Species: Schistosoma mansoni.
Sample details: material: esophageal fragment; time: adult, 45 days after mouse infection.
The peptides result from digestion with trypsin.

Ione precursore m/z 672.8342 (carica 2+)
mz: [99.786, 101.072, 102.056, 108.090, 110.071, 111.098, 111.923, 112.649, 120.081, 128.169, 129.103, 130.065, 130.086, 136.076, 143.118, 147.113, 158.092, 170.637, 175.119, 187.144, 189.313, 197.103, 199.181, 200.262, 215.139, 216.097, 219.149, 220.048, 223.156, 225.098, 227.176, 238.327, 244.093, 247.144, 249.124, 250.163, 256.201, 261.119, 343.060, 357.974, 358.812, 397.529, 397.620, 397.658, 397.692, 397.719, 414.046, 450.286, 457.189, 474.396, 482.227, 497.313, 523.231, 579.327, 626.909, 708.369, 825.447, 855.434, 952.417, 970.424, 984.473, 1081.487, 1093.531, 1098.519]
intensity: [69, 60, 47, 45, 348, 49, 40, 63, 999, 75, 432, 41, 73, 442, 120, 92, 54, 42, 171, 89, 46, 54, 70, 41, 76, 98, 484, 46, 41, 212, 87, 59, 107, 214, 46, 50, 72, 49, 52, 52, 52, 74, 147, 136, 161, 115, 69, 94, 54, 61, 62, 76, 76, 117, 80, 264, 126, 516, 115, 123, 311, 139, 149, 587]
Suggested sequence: VFNEFEEFRK 99%
Modifications: none
Formula: C63H89N15O18
Explained intensity: 51%
Backbone bonds with an ion: 7 of 9
Neutral mass: 1343.654 Da
Annotation: imm(F) at 120.081, y8 at 1098.519, y6 at 855.434, a2 at 219.149, y1-H2O at 129.103, y7 at 984.473, y5 at 708.369, b2 at 247.144, y8-NH3 at 1081.487, y4 at 579.327, int. NE at 244.093, int. NE-CO at 216.097, y3 at 450.286, y1 at 147.113, y1-NH3 at 130.086, imm(E) at 102.056